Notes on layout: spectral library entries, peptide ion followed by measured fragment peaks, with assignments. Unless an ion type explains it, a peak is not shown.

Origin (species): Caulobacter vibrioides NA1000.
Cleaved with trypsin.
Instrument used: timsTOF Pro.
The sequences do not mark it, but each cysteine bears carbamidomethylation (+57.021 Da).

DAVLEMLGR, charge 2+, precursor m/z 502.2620
286.142 / 15 b3+ | 345.224 / 3 y3+ | 359.700 / 3 y6++ | 374.174 / 2 LEM internal | 399.224 / 5 b4+ | 476.265 / 28 y4+ | 605.305 / 71 y5+ | 701.364 / 2 y6-NH3+
718.391 / 100 y6+ | 817.458 / 18 y7+
Match confidence: good, 90%

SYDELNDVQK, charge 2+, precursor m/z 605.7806
223.106 / 49 a2+ | 251.106 / 5 b2+ | 258.143 / 8 y2-NH3+ | 329.144 / 4 NDV internal | 358.160 / 6 DEL internal | 366.130 / 14 b3+ | 374.242 / 14 y3+ | 477.162 / 13 b4-H2O+
489.265 / 14 y4+ | 495.167 / 9 b4+ | 603.308 / 39 y5+ | 716.394 / 39 y6+ | 827.423 / 5 y7-H2O+ | 845.437 / 45 y7+ | 942.444 / 12 y8-H2O+ | 960.463 / 100 y8+
Match confidence: firm, 99%

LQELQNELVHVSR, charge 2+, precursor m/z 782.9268
214.154 / 3 a2+ | 361.219 / 2 y3+ | 371.190 / 13 b3+ | 484.278 / 4 b4+ | 485.237 / 2 ELQN internal | 498.275 / 22 y4+ | 499.248 / 3 QELQ internal | 541.294 / 2 y9++
593.820 / 2 b10-H2O++ | 597.351 / 2 y5+ | 612.333 / 1 b5+ | 662.354 / 6 y11++ | 709.349 / 2 b6-NH3+ | 710.429 / 4 y6+ | 717.385 / 2 y12-H2O++ | 717.862 / 3 y12-NH3++
726.383 / 6 b6+ | 839.466 / 2 y7+ | 1064.536 / 2 y9-NH3+ | 1067.569 / 1 b9+ | 1081.579 / 5 y9+ | 1194.656 / 4 y10+ | 1564.843 / 100 parent+
Match confidence: firm, 99%

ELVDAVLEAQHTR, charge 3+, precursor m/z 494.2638
215.103 / 11 VD internal | 215.139 / 18 a2+ | 362.176 / 15 y6-H2O++ | 371.186 / 9 y6++ | 399.221 / 9 LVDA internal | 413.238 / 19 AVLE internal | 439.217 / 12 b4-H2O+ | 477.256 / 17 y8++
541.282 / 38 y4+ | 561.288 / 26 y10-H2O++ | 570.296 / 18 y10++ | 595.291 / 8 y5-NH3+ | 612.322 / 53 y5+ | 723.341 / 8 y6-H2O+ | 741.359 / 93 y6+ | 854.445 / 100 y7+
953.509 / 15 y8+
Match confidence: firm, 99%